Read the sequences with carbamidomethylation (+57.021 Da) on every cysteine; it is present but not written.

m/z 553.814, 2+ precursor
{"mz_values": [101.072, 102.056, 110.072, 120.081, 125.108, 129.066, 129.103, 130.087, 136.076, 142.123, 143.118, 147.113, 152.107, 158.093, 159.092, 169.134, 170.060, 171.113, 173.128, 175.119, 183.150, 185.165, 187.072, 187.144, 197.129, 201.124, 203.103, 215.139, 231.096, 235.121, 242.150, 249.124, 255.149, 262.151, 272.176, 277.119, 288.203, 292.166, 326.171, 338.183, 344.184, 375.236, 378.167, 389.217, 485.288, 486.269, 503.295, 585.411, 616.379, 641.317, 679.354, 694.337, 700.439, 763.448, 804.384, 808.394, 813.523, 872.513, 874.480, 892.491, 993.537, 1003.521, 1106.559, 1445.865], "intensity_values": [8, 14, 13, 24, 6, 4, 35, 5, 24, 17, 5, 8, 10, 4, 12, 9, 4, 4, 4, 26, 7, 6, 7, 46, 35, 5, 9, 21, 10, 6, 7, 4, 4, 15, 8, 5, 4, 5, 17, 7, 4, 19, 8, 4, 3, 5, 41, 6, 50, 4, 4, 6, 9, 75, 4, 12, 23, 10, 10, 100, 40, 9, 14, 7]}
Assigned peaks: 175.119 y1 | 262.151 y2 | 375.236 y3 | 503.295 y4 | 616.379 y5 | 763.448 y6 | 892.491 y7 | 993.537 y8 | 215.139 b2 | 344.184 b3 | 158.093 y1-17 | 485.288 y4-18 | 486.269 y4-17 | 874.480 y7-18 | 197.129 b2-18 | 326.171 b3-18 | 187.144 a2 | 173.128 IS-28 internal | 201.124 IS internal | 242.150 LQ internal | 249.124 EF-28 internal | 277.119 EF internal | 378.167 TEF internal | 389.217 FLQ internal | 101.072 Imm-Q | 102.056 Imm-E | 120.081 Imm-F
Sequence: LTEFLQISR - 99%
Formula: C50H83N13O15
Intensity explained: 64%
Taxon: Trypanosoma brucei
Order not fixed by the main ion series: none

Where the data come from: The material is from Trypanosoma brucei. The sample: material: cells; time: bloodstream form. Peptides were generated by digestion with trypsin. Recorded on Q Exactive. The software merged each recognised isotope cluster into one peak at charge 1.